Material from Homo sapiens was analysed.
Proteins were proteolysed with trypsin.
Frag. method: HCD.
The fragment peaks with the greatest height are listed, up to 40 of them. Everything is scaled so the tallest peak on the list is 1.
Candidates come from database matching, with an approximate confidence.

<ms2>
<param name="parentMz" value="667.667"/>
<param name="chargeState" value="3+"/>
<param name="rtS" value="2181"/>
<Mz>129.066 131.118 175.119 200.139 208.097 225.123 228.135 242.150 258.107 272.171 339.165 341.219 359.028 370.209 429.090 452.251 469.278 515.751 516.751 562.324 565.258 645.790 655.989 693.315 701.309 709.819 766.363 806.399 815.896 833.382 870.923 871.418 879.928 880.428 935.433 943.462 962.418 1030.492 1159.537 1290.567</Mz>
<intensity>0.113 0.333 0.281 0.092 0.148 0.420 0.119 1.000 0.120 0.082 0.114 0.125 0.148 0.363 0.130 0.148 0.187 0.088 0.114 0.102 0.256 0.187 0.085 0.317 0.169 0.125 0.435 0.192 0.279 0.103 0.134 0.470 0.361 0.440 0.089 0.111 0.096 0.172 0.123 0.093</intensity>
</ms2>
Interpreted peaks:
m/z 175.119: y1
m/z 200.139: internal-QV-CO
m/z 225.123: b2-NH3
m/z 228.135: internal-QV
m/z 242.150: b2
m/z 341.219: internal-QVL
m/z 370.209: b3
m/z 452.251: b4-NH3
m/z 469.278: b4
m/z 515.751: y9^2
m/z 565.258: y5
m/z 645.790: y11^2
m/z 693.315: y6
m/z 701.309: y12-NH3^2
m/z 709.819: y12^2
m/z 766.363: y13^2
m/z 806.399: y7
m/z 815.896: y14^2
m/z 870.923: y15-H2O^2
m/z 871.418: y15-NH3^2
m/z 879.928: y15^2
m/z 880.428: y15^2 M+1
m/z 935.433: y16-NH3^2
m/z 943.462: y8
m/z 1030.492: y9
m/z 1159.537: y10
m/z 1290.567: y11
Assignment: LQQVLQMESHIQSTSDR selected as M+1
How sure: 90%
Matched intensity: 80%; Bonds covered: 12 of 16; Species: Homo sapiens